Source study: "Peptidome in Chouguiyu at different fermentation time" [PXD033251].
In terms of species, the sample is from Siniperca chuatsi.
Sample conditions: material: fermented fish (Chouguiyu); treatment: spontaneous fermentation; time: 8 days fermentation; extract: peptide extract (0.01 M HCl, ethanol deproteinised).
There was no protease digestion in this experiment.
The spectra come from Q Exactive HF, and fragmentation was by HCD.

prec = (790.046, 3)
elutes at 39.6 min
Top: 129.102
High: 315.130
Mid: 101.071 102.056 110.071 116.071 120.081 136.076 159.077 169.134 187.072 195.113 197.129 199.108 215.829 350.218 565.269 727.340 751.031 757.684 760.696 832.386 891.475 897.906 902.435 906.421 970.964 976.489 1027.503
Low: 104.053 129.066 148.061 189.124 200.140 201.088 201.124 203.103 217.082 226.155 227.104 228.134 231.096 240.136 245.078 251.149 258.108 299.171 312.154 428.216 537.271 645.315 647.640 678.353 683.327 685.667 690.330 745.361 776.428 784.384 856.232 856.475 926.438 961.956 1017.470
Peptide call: DAQLHLDDAVRGQEDMKEQVA
Confidence: 90%
Could also be: none found
PTMs: none | Formula: C97H158N30O37S | Share of listed intensity explained: 36% | Bonds covered: 9 of 20 | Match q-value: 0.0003 | Neutral mass: 2367.116 Da | Order not shown by the fragments: D1-A2, D7-D15, E18-Q19, V20-A21
Peaks accounted for: [(101.071, "imm(Q)"), (102.056, "imm(E)"), (104.053, "imm(M)"), (110.071, "imm(H)"), (159.077, "a2"), (187.072, "b2"), (189.124, "y2"), (299.171, "y3-H2O"), (315.130, "b3"), (428.216, "b4"), (565.269, "b5"), (678.353, "b6"), (832.386, "b15++"), (897.906, "b16++"), (902.435, "y16++"), (961.956, "b17++"), (970.964, "y17++"), (1017.470, "b18-H2O++"), (1027.503, "y18++")]